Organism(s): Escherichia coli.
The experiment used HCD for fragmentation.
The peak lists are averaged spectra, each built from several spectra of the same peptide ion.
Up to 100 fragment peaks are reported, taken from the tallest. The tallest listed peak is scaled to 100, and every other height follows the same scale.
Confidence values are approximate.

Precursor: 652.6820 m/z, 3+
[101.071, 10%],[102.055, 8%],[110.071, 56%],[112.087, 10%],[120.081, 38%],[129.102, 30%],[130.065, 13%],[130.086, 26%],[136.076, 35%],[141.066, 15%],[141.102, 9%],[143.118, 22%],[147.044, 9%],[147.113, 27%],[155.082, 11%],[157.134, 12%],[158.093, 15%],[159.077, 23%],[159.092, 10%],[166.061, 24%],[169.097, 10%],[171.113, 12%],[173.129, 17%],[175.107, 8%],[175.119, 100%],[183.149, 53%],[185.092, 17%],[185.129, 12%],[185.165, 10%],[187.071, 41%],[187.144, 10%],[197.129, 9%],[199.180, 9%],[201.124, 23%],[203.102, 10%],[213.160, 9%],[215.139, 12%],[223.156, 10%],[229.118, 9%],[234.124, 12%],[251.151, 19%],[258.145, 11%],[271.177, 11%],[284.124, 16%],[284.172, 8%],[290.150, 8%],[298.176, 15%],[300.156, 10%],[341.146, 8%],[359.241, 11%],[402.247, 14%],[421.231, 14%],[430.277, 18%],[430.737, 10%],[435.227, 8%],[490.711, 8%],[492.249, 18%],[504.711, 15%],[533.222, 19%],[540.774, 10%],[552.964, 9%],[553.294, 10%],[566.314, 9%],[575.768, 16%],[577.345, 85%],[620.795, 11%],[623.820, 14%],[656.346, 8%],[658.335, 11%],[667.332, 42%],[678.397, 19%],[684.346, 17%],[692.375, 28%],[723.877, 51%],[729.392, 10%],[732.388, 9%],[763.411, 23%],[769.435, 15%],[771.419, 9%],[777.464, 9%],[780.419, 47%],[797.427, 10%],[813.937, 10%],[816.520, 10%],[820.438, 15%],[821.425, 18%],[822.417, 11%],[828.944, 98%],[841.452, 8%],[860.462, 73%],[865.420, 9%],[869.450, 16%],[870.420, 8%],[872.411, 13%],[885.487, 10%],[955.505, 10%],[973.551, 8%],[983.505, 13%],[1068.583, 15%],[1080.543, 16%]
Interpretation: ADLPLLSHNLPADFAALR and a sodium ion in place of a proton (+21.982 Da), position not fixed by the fragments (very high)
Ions assigned: immonium H = 110.071 | immonium R-17 = 112.087 | immonium F = 120.081 | y1-17 = 158.093 | y1 = 175.119 | y2-17 = 271.177 | int PAD = 284.124 | int FAA = 290.150 | y3 = 359.241 | y4 = 430.277 | y8(2+) = 430.737 | b8(2+) = 435.227 | b9(2+) = 492.249 | y5 = 577.345 | y12(2+) = 656.346 | y6 = 692.375 | b7 = 732.388 | y7 = 763.411 | y14(2+) = 769.435 | a8 = 841.452 | y8 = 860.462 | b8 = 869.450 | a9 = 955.505 | y9 = 973.551 | b9 = 983.505